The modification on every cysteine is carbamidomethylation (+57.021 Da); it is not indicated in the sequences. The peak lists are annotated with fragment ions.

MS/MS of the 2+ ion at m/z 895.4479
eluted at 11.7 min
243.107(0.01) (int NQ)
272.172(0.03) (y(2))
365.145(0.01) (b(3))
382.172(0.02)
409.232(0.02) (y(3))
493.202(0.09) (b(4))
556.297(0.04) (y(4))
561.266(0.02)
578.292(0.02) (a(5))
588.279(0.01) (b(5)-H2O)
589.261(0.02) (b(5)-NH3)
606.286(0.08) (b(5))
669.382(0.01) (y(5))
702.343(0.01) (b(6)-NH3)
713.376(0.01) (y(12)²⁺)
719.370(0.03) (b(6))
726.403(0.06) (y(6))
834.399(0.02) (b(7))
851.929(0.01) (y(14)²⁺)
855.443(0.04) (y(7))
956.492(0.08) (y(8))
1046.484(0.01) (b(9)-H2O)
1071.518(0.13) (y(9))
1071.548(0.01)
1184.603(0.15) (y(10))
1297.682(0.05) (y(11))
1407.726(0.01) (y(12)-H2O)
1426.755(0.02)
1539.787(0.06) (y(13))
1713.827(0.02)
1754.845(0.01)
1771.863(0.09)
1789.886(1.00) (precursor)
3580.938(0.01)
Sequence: SYNQIIDTEGIFHPR (prob. 99%)
Molecular formula: C80H120N22O25; Cleavages seen: 13 of 14; Protein match: Leucine-rich repeat-containing protein 23 (Lrrc23, O35125); Protein's organism: Mus musculus

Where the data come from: The biological source of the sample is Mus musculus. Proteins were subjected to digestion with trypsin. Tandem mass spectra were obtained on timsTOF Pro.